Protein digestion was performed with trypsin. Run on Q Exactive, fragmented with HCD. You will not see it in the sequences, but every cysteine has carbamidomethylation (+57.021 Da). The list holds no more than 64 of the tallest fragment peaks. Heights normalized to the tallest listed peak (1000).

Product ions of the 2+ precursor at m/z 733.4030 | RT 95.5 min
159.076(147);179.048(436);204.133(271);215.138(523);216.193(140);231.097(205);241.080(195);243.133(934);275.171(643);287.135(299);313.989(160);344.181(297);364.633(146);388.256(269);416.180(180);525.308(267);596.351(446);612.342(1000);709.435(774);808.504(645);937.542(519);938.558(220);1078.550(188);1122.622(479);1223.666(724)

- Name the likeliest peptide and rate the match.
  LETGQEVLAHIAGK (confident)

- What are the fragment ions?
  TG internal (159.076); y(2) (204.133); a(2) (215.138); ET internal (231.097); b(2) (243.133); y(3) (275.171); TGQ internal (287.135); b(3) (344.181); y(4) (388.256); y(5) (525.308); y(6) (596.351); y(12)++ (612.342); y(7) (709.435); y(8) (808.504); y(9) (937.542); b(10) (1078.550); y(11) (1122.622); y(12) (1223.666)